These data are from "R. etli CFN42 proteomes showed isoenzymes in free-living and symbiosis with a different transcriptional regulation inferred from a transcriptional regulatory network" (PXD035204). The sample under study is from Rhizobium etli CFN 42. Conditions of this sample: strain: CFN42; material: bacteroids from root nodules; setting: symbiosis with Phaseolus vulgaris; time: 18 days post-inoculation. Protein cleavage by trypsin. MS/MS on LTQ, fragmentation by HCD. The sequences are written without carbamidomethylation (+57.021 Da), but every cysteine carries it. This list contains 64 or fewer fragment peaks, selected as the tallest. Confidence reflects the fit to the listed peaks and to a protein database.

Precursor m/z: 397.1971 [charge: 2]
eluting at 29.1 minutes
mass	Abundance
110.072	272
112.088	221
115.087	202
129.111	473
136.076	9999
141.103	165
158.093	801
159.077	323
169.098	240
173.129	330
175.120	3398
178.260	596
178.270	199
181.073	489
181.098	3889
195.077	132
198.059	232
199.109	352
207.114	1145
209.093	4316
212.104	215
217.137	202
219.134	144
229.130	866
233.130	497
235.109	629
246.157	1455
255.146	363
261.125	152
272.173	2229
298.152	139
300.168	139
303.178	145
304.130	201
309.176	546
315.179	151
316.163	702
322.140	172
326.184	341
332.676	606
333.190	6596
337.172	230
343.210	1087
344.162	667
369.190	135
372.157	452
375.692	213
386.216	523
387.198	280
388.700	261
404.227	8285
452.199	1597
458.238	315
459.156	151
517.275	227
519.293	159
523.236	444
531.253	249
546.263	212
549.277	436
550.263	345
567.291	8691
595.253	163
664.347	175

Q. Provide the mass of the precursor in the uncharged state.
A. Applying (m/z − 1.00728) × 2 yields 792.380 Da.

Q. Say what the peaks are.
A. 175.120 (y1 +R), 246.157 (y2 +A), 333.190 (y3 +S), 404.227 (y4 +A), 567.291 (y5 +Y), 664.347 (y6 +P), 332.676 (y6++), 158.093 (y1-NH3), 229.130 (y2-NH3), 315.179 (y3-H2O), 316.163 (y3-NH3), 386.216 (y4-H2O), 387.198 (y4-NH3), 549.277 (y5-H2O), 550.263 (y5-NH3), 209.093 (b2-H2O), 372.157 (b3-H2O), 199.109 (a2), 159.077 (AS internal), 207.114 (YA-CO internal), 233.130 (PY-CO internal), 235.109 (YA internal), 261.125 (PY internal), 304.130 (YAS-H2O internal), 322.140 (YAS internal), 112.088 (immonium R-NH3), 136.076 (immonium Y)

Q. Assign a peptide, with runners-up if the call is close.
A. EPYASAR
Certainty: very high, 99%

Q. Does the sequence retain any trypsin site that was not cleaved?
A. None present.